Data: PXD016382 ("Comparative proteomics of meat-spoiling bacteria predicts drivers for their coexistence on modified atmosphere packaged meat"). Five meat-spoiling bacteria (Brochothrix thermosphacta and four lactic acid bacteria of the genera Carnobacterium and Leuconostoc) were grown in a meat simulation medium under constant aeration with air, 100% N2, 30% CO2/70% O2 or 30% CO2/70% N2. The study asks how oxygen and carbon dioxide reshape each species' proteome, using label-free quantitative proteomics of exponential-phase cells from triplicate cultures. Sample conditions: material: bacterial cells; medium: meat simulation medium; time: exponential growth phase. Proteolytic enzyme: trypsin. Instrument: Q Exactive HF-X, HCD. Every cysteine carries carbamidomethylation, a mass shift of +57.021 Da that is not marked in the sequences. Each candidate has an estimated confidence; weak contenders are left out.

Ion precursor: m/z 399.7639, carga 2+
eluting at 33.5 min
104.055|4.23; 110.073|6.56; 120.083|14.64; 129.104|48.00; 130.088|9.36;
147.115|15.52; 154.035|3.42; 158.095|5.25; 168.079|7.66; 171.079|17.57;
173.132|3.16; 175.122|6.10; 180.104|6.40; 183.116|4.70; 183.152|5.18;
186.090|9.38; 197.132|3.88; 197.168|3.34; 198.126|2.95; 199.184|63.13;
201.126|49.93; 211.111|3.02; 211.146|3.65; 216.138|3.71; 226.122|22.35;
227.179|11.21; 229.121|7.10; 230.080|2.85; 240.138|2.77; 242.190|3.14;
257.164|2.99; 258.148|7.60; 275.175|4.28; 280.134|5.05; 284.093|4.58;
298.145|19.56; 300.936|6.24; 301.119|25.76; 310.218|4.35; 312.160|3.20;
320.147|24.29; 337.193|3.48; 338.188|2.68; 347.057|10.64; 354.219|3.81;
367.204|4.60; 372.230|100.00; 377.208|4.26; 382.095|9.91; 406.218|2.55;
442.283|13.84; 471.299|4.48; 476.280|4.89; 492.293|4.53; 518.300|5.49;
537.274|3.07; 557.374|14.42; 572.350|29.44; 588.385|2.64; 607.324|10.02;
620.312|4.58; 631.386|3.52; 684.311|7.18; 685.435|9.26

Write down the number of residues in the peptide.
It has 7 residues.

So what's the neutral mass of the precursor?
Applying (m/z − 1.00728) × 2 yields 797.513 Da.

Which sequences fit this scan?
IITVPQK
Match confidence: 99%

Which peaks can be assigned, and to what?
| m/z | ion |
|---|---|
| 129.10 | y1-H2O+ |
| 130.09 | y1-NH3+ |
| 147.12 | y1+ |
| 199.18 | a2+ |
| 227.18 | b2+ |
| 257.16 | y2-H2O+ |
| 258.15 | y2-NH3+ |
| 275.18 | y2+ |
| 310.22 | b3-H2O+ |
| 354.22 | y3-H2O+ |
| 372.23 | y3+ |
| 471.30 | y4+ |
| 572.35 | y5+ |
| 685.44 | y6+ |

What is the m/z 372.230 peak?
m/z 372.230 is y3+: the last 3 residues (PQK), charge 1+.

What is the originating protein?
Nuclease SbcCD subunit D (sbcD, A0A2X0QUS5, Brochothrix thermosphacta), residues 252 to 258.